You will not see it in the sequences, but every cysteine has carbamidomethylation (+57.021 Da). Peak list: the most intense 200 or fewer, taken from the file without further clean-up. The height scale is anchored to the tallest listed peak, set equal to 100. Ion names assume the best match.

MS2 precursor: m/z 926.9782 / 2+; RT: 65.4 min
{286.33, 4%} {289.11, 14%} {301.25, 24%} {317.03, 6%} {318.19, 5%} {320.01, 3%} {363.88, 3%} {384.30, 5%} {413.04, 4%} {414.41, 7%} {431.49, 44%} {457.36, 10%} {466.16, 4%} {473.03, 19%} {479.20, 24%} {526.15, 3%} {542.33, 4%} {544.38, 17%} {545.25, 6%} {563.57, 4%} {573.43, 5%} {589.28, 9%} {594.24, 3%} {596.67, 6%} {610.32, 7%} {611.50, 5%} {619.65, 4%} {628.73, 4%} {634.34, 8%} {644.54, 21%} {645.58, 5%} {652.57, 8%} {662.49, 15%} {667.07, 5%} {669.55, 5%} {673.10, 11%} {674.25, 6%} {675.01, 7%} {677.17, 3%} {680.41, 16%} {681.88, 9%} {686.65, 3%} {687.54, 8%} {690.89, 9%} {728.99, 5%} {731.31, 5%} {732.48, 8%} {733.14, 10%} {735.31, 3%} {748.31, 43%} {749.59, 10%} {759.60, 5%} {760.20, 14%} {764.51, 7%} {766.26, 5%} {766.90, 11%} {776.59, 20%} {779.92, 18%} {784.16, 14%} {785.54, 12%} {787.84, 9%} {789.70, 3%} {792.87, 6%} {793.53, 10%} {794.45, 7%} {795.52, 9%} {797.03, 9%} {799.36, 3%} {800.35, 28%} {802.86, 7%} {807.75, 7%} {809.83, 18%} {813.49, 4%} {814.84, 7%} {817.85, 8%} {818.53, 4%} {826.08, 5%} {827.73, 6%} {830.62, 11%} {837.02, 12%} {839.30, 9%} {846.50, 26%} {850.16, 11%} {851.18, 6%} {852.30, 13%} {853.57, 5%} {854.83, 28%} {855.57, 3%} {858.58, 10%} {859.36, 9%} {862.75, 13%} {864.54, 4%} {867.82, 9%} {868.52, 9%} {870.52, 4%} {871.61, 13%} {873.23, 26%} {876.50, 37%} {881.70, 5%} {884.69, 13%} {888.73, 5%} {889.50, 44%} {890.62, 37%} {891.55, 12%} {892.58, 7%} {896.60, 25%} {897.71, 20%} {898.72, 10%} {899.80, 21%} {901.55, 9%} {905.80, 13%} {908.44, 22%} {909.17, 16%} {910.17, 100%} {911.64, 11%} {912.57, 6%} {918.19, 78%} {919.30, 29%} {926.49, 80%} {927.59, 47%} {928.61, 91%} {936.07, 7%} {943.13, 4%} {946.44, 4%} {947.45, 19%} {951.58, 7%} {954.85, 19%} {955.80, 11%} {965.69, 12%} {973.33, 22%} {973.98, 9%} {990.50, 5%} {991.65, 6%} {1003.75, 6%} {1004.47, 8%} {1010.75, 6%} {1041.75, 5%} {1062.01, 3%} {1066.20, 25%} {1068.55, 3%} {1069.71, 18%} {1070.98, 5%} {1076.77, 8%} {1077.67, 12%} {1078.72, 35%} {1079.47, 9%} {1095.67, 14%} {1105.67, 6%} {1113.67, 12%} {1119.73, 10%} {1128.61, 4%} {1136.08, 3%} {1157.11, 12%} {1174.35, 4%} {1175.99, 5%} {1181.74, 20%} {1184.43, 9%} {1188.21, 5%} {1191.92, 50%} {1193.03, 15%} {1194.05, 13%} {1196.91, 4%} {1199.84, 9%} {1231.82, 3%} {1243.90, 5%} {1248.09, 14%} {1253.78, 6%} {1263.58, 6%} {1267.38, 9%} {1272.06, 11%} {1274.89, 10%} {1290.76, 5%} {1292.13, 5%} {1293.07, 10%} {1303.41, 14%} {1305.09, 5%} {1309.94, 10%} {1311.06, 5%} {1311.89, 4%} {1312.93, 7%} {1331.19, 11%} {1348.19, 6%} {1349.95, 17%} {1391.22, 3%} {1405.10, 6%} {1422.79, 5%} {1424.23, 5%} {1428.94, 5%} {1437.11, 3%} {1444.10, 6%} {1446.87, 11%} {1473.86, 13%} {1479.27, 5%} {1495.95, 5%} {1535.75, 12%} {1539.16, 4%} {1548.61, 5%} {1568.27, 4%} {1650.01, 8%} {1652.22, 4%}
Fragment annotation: 414.41 [y4-NH3], 431.49 [y4], 544.38 [y5], 545.25 [y5 13C], 644.54 [b7-H2O], 645.58 [b7-H2O 13C], 662.49 [b7], 748.31 [y14^2], 759.60 [b8-NH3], 776.59 [b8], 846.50 [b9-NH3], 889.50 [y8], 918.19 [parent-H2O^2], 1077.67 [y10], 1191.92 [y11], 1193.03 [y11 13C], 1309.94 [b13], 1311.06 [b13 13C], 1422.79 [b14], 1535.75 [b15], 1650.01 [b16]
Leading candidate: GATEFGVNSTPTFIINGK - 0.99
PTMs: none | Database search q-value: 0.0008 | Measured neutral mass: 1851.942 Da

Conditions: Enzyme used for proteolysis: trypsin. Measurements were performed with LTQ Orbitrap Elite as the instrument. Expect fragment mass errors of up to 0.5 m/z.